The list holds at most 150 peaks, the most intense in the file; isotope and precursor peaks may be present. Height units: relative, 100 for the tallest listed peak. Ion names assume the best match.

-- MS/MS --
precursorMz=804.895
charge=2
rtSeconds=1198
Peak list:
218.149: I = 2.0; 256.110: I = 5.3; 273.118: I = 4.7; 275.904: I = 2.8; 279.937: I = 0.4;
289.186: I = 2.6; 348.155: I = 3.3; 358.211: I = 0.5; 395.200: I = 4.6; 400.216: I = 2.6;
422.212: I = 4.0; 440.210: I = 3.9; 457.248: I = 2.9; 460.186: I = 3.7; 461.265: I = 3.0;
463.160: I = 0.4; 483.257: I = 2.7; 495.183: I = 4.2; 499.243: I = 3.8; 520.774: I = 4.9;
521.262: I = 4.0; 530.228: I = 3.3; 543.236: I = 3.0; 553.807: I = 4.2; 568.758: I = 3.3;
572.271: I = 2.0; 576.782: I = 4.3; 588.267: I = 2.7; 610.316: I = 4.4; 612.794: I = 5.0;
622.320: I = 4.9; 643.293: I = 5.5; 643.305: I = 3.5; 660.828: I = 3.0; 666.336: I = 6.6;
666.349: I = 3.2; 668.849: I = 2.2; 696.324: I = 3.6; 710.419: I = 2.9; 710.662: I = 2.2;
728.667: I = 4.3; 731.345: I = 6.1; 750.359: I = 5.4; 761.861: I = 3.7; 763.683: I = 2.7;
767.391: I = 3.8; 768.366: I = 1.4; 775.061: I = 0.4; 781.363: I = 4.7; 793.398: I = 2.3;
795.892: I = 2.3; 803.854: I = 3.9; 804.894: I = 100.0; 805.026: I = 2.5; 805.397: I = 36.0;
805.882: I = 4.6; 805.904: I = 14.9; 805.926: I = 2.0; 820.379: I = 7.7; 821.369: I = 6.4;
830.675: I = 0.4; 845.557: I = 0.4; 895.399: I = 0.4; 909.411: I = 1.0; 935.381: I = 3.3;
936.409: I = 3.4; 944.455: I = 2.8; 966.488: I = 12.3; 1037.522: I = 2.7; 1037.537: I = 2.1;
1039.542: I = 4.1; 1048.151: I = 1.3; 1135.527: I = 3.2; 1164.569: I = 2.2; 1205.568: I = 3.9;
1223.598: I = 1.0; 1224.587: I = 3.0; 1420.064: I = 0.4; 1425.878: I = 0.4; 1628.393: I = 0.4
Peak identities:
- 218.149: y2 +AK
- 289.186: y3 +A
- 666.349: y6 +TFE
- 781.363: y7 +D
- 966.488: y9 +GK
- 1037.522: y10 +A
- 576.782: y11(2+) +D
- 1223.598: y12 +A
- 668.849: y13(2+) +I
- 273.118: b3 +ASN
- 457.248: b5 +IA
- 572.271: b6 +D
- 643.305: b7 +A
- 696.324: b14(2+)
- 400.216: y4-18
- 1135.527: y11-17
- 1205.568: y12-18
- 440.210: b5-17
- 795.892: p-18(2+)
- 804.894: p(2+)
- 348.155: internal FEA
- 805.397: p(2+) 13C
- 805.904: p(2+) 13C2
Shortlist:
- ASNIADAGKDTFEAAK [0.99]
Mods: none
Elemental formula: C68H109N19O26
Monoisotopic mass: 1607.7791 Da
Share of listed intensity explained: 55%
Bond coverage: 9 of 15
Protein match: Embryonic protein DC-8-like (LOC101509550, A0A1S2YPX2)
Taxon: Cicer arietinum
Neutral mass: 1607.775 Da
Order not fixed by the main ion series: A1-N3, G8-K9, T11-E13, A15-K16

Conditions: The study examines how germination, homogenisation of sprouts and co-incubation of homogenates from different species enhance proteolysis of seed proteins. Peptides released from chickpea, lentil, mung bean and broccoli were profiled in soaked seeds, sprouted seeds, and homogenised sprouts incubated alone or mixed with other species. The instrument used was timsTOF Pro.